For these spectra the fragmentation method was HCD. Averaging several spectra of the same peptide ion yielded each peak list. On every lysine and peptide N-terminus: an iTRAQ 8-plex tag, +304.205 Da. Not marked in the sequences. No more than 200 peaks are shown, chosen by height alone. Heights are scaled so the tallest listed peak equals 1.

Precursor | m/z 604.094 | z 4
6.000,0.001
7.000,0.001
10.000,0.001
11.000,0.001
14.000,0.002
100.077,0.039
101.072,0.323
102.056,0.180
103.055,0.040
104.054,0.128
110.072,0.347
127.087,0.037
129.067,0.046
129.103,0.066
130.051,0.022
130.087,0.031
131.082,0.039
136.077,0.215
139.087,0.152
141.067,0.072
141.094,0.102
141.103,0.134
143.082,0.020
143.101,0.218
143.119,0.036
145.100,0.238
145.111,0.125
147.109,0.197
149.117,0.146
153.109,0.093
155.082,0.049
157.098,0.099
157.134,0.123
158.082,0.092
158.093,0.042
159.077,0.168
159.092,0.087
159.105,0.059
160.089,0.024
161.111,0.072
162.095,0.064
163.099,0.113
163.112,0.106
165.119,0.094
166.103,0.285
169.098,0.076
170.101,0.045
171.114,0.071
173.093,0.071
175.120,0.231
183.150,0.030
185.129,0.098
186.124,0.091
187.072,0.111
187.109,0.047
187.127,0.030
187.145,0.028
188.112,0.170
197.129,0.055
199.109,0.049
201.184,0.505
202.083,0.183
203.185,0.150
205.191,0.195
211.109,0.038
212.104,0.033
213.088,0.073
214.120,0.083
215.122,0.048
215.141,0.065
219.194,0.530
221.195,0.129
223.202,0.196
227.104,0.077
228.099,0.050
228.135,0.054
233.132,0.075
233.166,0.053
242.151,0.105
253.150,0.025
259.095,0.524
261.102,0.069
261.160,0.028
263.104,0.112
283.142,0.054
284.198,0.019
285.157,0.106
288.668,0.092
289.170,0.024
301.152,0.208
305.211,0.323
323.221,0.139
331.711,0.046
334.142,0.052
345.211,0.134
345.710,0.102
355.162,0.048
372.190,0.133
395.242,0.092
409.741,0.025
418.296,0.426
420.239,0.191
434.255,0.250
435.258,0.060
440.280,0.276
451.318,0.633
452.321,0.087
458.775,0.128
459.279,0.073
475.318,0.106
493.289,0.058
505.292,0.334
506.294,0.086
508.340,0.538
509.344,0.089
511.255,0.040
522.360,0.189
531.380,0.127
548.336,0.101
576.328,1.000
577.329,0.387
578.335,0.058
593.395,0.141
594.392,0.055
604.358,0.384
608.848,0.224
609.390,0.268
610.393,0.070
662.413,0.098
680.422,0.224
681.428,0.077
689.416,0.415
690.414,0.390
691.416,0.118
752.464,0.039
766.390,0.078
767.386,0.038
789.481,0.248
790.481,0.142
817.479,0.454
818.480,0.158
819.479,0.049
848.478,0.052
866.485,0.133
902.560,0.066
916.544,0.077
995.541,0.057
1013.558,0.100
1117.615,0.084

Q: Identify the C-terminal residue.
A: Lysine, K.

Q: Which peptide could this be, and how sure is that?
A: EAAIQVSNVAIFN[+0.9840]AATGK, very high, 98%

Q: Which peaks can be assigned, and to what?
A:
- b3+, 576.328
- y1+, 451.318
- y2+, 508.340
- b5+, 817.479
- b4+, 689.416
- b3+ isotope, 577.329
- b2+, 505.292
- Q immonium, 101.072
- whole tag, 305.211
- y3+, 609.390
- b1+, 434.255
- a5+, 789.481
- y4+, 680.422
- int(VSN), 301.152
- E immonium, 102.056
- b5+ isotope, 818.480
- a5+ isotope, 790.481
- y6+, 866.485
- int(SNVA), 372.190
- int(NVA), 285.157
- a3+, 548.336
- y7+, 1013.558
- y4-H2O+, 662.413
- y2+ isotope, 509.344
- y1+ isotope, 452.321
- b2+ isotope, 506.294
- b8+, 1117.615
- b6+, 916.544
- y4+ isotope, 681.428
- y3+ isotope, 610.393
- b1+ isotope, 435.258
- b3+ 2nd isotope, 578.335
- y7-H2O+, 995.541
- int(VSN-H2O), 283.142
- int(FN[+0.9840]A), 334.142
- y6-H2O+, 848.478
- b5+ 2nd isotope, 819.479
- y4-H2O++, 331.711
- int(VAI), 284.198

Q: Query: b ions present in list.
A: b1, b2, b3, b4, b5, b6 and b8.

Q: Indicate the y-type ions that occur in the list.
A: y1, y2, y3, y4, y6 and y7.